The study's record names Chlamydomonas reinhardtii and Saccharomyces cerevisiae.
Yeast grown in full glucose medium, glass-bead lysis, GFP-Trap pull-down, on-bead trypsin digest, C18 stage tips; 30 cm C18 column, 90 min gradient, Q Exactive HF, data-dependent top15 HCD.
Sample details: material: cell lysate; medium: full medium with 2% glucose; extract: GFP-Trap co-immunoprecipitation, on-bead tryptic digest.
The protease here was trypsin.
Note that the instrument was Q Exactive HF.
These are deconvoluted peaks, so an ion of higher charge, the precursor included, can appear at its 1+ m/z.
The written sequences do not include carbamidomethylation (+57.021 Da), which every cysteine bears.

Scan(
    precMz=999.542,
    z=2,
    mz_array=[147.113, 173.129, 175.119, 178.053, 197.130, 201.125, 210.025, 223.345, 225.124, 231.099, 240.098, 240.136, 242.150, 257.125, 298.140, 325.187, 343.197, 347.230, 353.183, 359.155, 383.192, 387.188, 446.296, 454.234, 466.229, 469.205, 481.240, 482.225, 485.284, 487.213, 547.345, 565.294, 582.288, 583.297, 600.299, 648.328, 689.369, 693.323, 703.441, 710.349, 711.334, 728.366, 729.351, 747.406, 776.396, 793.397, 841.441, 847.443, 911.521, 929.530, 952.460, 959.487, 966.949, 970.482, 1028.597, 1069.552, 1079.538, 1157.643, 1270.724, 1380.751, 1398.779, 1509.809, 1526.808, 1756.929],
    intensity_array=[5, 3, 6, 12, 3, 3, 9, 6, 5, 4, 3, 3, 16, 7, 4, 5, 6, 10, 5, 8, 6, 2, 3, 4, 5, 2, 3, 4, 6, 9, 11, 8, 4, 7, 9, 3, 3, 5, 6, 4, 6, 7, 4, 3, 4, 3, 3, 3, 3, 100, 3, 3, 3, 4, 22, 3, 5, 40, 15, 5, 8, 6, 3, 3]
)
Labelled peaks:
m/z 929.530: y9
m/z 1157.643: y11
m/z 1028.597: y10
m/z 242.150: b2
m/z 1270.724: y12
m/z 547.345: y5
m/z 347.230: y3
m/z 487.213: internal QTEQ
m/z 600.299: b5
m/z 1398.779: y13
m/z 359.155: internal QTE
m/z 257.125: internal QQ
m/z 703.441: y7
m/z 383.192: internal VPEG
m/z 711.334: b6-NH3
m/z 1509.809: y14-NH3
m/z 343.197: b3
m/z 147.113: y1
m/z 325.187: b3-H2O
m/z 225.124: b2-NH3
m/z 582.288: b5-H2O
m/z 710.349: b6-H2O
m/z 970.482: b8
m/z 454.234: b4-H2O
m/z 231.099: internal TE
m/z 446.296: y4
m/z 197.130: internal VP
m/z 201.125: internal VT
m/z 911.521: y9-H2O
m/z 173.129: internal VT-CO
m/z 841.441: b7
m/z 1069.552: b9
m/z 1756.929: y16
m/z 387.188: internal EGVT
Likeliest peptide: IQTEQQIEVPEGVTVSIK
Probability correct: 99%
Mods: none | Calculated mass: 1997.0681 Da | Matched intensity: 71% | Backbone bonds with an ion: 12 of 17 | Source protein: Large ribosomal subunit protein uL6A (RPL9A, P05738) | Protein positions: 4-21 | Taxon: Saccharomyces cerevisiae | Precursor neutral mass: 1997.069 Da | Cleavage: one end was not made by the enzyme | Stretches of unproven order: I1-Q2, E4-Q5, P10-E11, G12-V13, S16-I17